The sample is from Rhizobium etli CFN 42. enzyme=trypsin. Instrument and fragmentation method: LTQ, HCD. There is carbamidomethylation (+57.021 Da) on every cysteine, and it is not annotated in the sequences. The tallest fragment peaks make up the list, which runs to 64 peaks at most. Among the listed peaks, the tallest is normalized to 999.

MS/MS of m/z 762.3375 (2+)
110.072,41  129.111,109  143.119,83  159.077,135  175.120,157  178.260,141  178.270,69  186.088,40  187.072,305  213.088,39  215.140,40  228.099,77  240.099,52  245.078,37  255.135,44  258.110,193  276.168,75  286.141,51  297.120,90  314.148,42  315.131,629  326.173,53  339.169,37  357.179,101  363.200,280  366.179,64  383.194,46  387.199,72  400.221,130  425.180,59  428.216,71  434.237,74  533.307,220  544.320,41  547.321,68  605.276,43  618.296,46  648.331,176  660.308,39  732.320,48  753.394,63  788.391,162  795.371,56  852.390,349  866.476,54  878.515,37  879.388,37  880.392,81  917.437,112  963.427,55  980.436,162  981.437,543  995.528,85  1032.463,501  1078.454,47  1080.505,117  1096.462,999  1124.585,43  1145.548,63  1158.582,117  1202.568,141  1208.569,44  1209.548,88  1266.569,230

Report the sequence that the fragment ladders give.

With m/z 762.3375 and charge 2+, the precursor has a neutral mass of 1522.660 Da.

We read the y series from the C-terminus, starting from water plus a proton (19.018):
y1 175.120: +156.102 = R
y2 276.168: +101.048 = T
y3 363.200: +87.032 = S
y5 533.307: +170.107 = a gap that could be A + V, or G + L/I
y6 648.331: +115.024 = D
y7 795.371: +147.040 = M(+15.99)
y8 852.390: +57.019 = G
y9 981.437: +129.047 = E
y10 1096.462: +115.025 = D
y11 1209.548: +113.086 = L/I
y12 1266.569: +57.021 = G
From the last y ion up to MH+: 257.10 = a gap that could be A + W, or C(+57.02) + P, or E + Q

b fragments, read from the N-terminus, starting with one proton (1.007):
b(n) 187.072: +186.065 = a gap that could be W, or A + D, or E + G
b(n) 258.110: +71.038 = A
b(n) 315.131: +57.021 = G
b(n) 428.216: +113.085 = L/I

Together the steps give <186.065>AGLDEGM(ox)D<170.107>STR, with each open stretch written as its mass. L stands for leucine or isoleucine, which have the same mass.

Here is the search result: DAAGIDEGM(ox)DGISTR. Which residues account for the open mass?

186.065 Da is DA, whose residues add up to 186.064.
170.107 Da is GI, whose residues add up to 170.106.
Peptide mass: 1522.657 Da (calculated).

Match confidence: 99%
Explained peaks:
m/z 159.08: a2
m/z 175.12: y1
m/z 187.07: b2
m/z 240.10: b3-H2O
m/z 245.08: int DE
m/z 258.11: b3
m/z 276.17: y2
m/z 286.14: int GID
m/z 297.12: b4-H2O
m/z 315.13: b4
m/z 357.18: int AGID
m/z 363.20: y3
m/z 400.22: a5
m/z 428.22: b5
m/z 533.31: y5
m/z 605.28: y11(2+)
m/z 648.33: y6
m/z 660.31: y13-H2O(2+)
m/z 788.39: y8-CH4SO
m/z 795.37: y7
m/z 852.39: y8
m/z 917.44: y9-CH4SO
m/z 963.43: y9-H2O
m/z 981.44: y9
m/z 1032.46: y10-CH4SO
m/z 1078.45: y10-H2O
m/z 1096.46: y10
m/z 1145.55: y11-CH4SO
m/z 1202.57: y12-CH4SO
m/z 1209.55: y11
m/z 1266.57: y12
Likely co-fragmented peptide: EGQQVTFDTEPDR/2 at m/z 761.35, with y3 387.20, y6 732.32, y7 879.39, y8 980.44